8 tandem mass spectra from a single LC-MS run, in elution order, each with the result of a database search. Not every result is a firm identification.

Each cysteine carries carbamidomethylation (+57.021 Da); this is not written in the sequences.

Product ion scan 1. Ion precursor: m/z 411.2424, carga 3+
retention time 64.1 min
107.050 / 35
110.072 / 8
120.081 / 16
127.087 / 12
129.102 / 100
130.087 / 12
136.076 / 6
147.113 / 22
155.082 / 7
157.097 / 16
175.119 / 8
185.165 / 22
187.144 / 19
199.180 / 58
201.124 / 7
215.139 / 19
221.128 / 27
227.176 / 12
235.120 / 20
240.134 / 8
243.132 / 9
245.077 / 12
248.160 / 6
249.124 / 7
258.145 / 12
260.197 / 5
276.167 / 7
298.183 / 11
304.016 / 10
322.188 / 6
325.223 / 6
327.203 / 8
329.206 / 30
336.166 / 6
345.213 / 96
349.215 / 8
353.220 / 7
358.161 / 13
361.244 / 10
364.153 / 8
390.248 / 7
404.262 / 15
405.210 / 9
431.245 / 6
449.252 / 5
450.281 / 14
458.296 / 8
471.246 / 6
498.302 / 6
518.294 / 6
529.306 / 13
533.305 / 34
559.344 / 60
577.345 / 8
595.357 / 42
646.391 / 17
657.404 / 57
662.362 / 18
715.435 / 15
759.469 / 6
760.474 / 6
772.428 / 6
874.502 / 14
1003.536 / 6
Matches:
* IIEDLIETRK via the M+2 peak - 0.99
Peak labels: 129.102 y1-H2O, 130.087 y1-NH3, 147.113 y1, 199.180 a2, 227.176 b2, 404.262 y3, 471.246 b4, 533.305 y4, 646.391 y5, 759.469 y6, 760.474 y6 isotope, 874.502 y7, 1003.536 y8

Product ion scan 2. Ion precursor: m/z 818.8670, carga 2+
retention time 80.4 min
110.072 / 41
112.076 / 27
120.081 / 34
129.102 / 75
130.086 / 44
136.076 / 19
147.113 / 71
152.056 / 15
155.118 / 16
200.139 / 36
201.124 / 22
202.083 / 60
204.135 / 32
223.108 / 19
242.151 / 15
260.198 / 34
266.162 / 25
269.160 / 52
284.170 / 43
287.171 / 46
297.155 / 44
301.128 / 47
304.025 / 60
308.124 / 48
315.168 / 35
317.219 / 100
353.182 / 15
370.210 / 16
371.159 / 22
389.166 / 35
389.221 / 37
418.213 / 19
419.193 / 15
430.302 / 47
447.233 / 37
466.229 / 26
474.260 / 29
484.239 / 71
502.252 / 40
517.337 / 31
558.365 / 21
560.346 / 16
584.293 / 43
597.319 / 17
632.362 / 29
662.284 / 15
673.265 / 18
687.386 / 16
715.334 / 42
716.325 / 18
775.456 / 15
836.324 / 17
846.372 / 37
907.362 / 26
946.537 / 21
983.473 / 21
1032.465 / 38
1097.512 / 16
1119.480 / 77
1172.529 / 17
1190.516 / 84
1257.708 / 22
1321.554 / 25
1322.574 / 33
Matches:
* GGSLMASWMMHYHK via the M+1 peak - 0.99
Peak labels: 110.072 imm H, 129.102 y1-H2O, 130.086 y1-NH3, 136.076 imm Y, 147.113 y1, 202.083 b3, 266.162 y2-H2O, 284.170 y2, 287.171 a4, 297.155 b4-H2O, 315.168 b4, 447.233 y3, 584.293 y4, 715.334 y5, 846.372 y6, 1032.465 y7, 1119.480 y8, 1172.529 y9-H2O, 1190.516 y9, 1321.554 y10

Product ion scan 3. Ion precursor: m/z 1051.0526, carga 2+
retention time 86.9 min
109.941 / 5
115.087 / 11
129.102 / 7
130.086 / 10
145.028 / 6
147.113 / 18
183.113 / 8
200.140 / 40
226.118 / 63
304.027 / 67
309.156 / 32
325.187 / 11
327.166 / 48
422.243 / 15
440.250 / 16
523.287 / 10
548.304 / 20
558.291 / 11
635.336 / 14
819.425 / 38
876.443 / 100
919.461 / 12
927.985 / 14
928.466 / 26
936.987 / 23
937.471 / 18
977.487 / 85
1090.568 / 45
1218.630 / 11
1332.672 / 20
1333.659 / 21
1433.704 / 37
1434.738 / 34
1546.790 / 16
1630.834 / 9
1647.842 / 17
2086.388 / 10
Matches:
* NLPQTLTNQLTGPSSGGTSVK via the M+1 peak - 0.99
Peak labels: 129.102 y1-H2O, 130.086 y1-NH3, 147.113 y1, 200.140 a2, 226.118 internal PQ, 309.156 internal PQT-H2O, 325.187 b3, 327.166 internal PQT, 440.250 internal LPQT, 548.304 y6, 635.336 y7, 819.425 y9, 876.443 y10, 927.985 y19-H2O++, 928.466 y19-NH3++, 936.987 y19++, 977.487 y11, 1090.568 y12, 1218.630 y13, 1332.672 y14, 1433.704 y15, 1546.790 y16, 1630.834 y17-NH3, 1647.842 y17

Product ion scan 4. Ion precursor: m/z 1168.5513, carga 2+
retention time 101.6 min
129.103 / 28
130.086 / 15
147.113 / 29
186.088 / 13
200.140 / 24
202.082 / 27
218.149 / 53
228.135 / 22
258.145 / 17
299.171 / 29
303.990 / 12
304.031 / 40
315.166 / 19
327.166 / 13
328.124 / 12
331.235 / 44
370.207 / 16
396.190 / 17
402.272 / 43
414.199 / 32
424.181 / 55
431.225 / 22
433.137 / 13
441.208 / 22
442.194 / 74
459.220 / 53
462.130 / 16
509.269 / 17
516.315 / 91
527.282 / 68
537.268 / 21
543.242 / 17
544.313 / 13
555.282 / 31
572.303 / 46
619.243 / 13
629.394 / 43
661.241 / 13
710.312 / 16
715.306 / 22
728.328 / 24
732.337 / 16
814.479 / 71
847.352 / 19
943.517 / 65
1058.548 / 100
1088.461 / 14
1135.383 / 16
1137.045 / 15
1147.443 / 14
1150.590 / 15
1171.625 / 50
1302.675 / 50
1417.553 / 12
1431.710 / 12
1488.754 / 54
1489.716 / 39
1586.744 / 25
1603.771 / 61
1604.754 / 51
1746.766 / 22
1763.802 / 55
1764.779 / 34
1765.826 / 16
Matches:
* IGSSNLCN(deam)GEMIDEGQINALAK via the M+1 peak - 0.90
Peak labels: 129.103 y1-H2O, 130.086 y1-NH3, 147.113 y1, 186.088 internal GQ, 200.140 y2-H2O, 202.082 internal SN, 218.149 y2, 228.135 internal NL, 258.145 b3, 299.171 internal GQI, 315.166 internal SNL, 327.166 b4-H2O, 331.235 y3, 370.207 internal NALA, 402.272 y4, 431.225 a5, 433.137 internal N(deam)GEM, 441.208 b5-H2O, 442.194 b5-NH3, 459.220 b5, 462.130 internal CN(deam)GE, 516.315 y5, 544.313 a6, 555.282 b6-NH3, 572.303 b6, 629.394 y6, 715.306 b7-NH3, 732.337 b7, 814.479 y8, 847.352 b8, 943.517 y9, 1058.548 y10, 1147.443 b11-NH3, 1171.625 y11, 1302.675 y12, 1431.710 y13, 1488.754 y14, 1586.744 y15-NH3, 1603.771 y15, 1746.766 y16-NH3, 1763.802 y16

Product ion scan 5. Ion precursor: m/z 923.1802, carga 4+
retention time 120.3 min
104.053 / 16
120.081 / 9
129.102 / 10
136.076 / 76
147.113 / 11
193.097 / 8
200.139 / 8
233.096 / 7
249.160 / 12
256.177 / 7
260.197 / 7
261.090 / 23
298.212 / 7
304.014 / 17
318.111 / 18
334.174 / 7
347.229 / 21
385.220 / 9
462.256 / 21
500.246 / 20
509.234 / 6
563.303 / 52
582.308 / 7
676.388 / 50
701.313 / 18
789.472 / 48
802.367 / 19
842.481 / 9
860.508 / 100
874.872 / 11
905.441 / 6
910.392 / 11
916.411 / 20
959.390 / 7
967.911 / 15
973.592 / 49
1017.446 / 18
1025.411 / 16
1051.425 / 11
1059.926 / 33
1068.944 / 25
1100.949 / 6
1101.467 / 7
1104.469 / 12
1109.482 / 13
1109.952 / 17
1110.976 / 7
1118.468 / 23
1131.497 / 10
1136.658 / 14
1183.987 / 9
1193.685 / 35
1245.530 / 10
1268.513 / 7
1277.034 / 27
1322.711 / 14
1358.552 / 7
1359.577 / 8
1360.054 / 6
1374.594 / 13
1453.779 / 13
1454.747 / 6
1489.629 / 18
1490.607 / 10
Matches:
* RVEDSNTNTNNEDKMADDSVMEGYIALLTDSLK via the M+1 peak - 0.99
Peak labels: 104.053 imm M, 120.081 b2-NH3++, 129.102 y1-H2O, 136.076 imm Y, 147.113 y1, 233.096 internal ME-CO, 256.177 b2, 260.197 y2, 261.090 internal ME, 298.212 internal IAL, 318.111 internal MAD, 334.174 internal GYI, 347.229 y3, 385.220 b3, 462.256 y4, 500.246 b4, 509.234 b9++, 563.303 y5, 676.388 y6, 701.313 b6, 789.472 y7, 802.367 b7, 842.481 y8-H2O, 860.508 y8, 874.872 b15++, 910.392 b16++, 916.411 b8, 959.390 b17-NH3++, 967.911 b17++, 973.592 y9, 1017.446 b9, 1025.411 b18++, 1059.926 b19-H2O++, 1068.944 b19++, 1109.482 b20-H2O++, 1109.952 b20-NH3++, 1118.468 b20++, 1131.497 b10, 1136.658 y10, 1183.987 b21++, 1193.685 y11, 1245.530 b11, 1268.513 b23-NH3++, 1277.034 b23++, 1322.711 y12, 1358.552 b24++, 1374.594 b12, 1453.779 y13, 1489.629 b13

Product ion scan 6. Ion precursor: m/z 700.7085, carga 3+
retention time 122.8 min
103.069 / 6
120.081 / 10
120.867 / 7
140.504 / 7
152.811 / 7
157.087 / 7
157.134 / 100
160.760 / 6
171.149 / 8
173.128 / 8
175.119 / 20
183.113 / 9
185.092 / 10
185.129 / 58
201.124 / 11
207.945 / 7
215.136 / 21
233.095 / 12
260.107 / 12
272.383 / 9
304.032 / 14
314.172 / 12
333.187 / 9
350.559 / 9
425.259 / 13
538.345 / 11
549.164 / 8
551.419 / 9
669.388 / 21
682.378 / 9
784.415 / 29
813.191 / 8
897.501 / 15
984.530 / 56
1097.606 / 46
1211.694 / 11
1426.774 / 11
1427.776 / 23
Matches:
* AIEMGAVSEILSLDMIIHR via the M+2 peak - 0.99
Peak labels: 157.134 a2, 173.128 internal LS-CO, 175.119 y1, 183.113 internal LS-H2O, 185.129 b2, 201.124 internal LS, 260.107 internal MGA, 314.172 b3, 425.259 y3, 538.345 y4, 669.388 y5, 784.415 y6, 897.501 y7, 984.530 y8, 1097.606 y9, 1426.774 y12, 1427.776 y12 isotope

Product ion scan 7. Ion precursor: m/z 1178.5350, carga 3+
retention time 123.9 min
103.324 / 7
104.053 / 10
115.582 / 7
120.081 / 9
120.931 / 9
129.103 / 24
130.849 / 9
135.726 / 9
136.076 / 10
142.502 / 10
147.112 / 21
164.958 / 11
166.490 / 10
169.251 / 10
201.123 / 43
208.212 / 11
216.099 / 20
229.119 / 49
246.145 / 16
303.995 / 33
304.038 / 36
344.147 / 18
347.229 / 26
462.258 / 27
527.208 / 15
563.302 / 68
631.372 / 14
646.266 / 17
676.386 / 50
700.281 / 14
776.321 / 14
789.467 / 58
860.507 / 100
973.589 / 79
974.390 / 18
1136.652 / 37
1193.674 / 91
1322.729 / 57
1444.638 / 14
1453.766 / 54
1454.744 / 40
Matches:
* VEDSNTNTNNEDKMADDSVMEGYIALLTDSLK via the M+1 peak - 0.25
* VEDSNTNTNN(deam)EDKMADDSVMEGYIALLTDSLK - 0.20
* VEDSNTN(deam)TNNEDKMADDSVMEGYIALLTDSLK - 0.20
* VEDSNTNTN(deam)NEDKMADDSVMEGYIALLTDSLK - 0.20
Peak labels under the best match: 104.053 imm M, 129.103 y1-H2O, 136.076 imm Y, 147.112 y1, 201.123 a2, 216.099 internal NT, 229.119 b2, 344.147 b3, 347.229 y3, 462.258 y4, 527.208 b5-H2O, 563.302 y5, 646.266 b6, 676.386 y6, 789.467 y7, 860.507 y8, 973.589 y9, 1136.652 y10, 1193.674 y11, 1322.729 y12, 1453.766 y13

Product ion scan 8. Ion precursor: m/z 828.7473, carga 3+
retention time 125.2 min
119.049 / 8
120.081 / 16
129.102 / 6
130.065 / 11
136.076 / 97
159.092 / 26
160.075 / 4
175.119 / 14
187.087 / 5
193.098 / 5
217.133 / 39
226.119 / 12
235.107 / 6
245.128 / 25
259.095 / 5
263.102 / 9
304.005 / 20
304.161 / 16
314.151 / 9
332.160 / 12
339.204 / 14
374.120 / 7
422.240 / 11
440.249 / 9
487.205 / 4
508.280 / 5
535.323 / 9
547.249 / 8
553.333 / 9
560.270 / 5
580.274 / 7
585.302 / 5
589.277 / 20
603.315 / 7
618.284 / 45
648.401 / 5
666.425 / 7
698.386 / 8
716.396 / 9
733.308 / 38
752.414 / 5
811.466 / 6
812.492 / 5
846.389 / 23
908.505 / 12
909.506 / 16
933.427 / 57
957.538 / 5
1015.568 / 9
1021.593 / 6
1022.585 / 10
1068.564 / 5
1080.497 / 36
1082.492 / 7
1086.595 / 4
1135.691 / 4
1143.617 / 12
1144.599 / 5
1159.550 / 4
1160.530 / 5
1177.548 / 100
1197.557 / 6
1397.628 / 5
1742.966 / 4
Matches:
* YPQLTILWAGYPFSLDANEER via the M+1 peak - 0.99
Peak labels: 120.081 imm F, 136.076 imm Y, 159.092 imm W, 175.119 y1, 217.133 internal PF-CO, 226.119 internal PQ, 235.107 internal FS, 245.128 internal PF, 259.095 internal EE, 304.161 y2, 314.151 internal PFS-H2O, 332.160 internal PFS, 339.204 internal PQL, 440.249 internal PQLT, 547.249 y4, 553.333 internal PQLTI, 560.270 internal PFSLD, 580.274 y10-H2O++, 585.302 b5-H2O, 589.277 y10++, 603.315 b5, 618.284 y5, 698.386 b6-H2O, 716.396 b6, 733.308 y6, 811.466 b7-H2O, 846.389 y7, 933.427 y8, 1015.568 b8, 1080.497 y9, 1086.595 b9, 1143.617 b10, 1159.550 y10-H2O, 1160.530 y10-NH3, 1177.548 y10, 1397.628 y12

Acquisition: Sample from Helicobacter cinaedi CCUG 18818 = ATCC BAA-847. Proteome of Helicobacter cinaedi strain BAA-847 was profiled under standard culture conditions and after 24 h infection of M1-type macrophages derived from donor blood, to find proteins linked to pathogenicity and foam cell formation. Bacterial cells lysed in SDS/urea, reduced with DTT, alkylated with iodoacetamide, trypsin digested, StageTip desalted; nanoLC on 50 cm C18 column, Q Exactive HF-X DDA top-15 HCD; Mascot and X! Tandem search. The sample: strain: ATCC BAA-847. Proteolysis: trypsin.